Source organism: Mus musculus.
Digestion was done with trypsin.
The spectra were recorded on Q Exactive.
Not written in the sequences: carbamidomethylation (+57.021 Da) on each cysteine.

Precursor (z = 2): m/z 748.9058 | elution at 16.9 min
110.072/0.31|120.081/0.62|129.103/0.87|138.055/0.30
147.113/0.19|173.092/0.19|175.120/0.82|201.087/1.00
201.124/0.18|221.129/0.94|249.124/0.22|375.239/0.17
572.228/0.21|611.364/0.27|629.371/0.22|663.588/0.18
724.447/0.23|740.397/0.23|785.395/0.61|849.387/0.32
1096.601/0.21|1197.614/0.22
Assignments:
mz,ion
175.12,y1 +R
375.24,y3 +TV
611.36,y5 +HV
724.45,y6 +L
1096.60,y9 +DEK
201.09,b2 +AE
173.09,a2
740.40,precursor-NH3 2+
201.12,int(VT)
110.07,H immonium
What it could be:
#1 AEVTDEKLHVTVR (99%)
Error: -1.6 ppm
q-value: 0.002
Source protein: Protein kinase C alpha type (Prkca, P20444)
Location: 166-178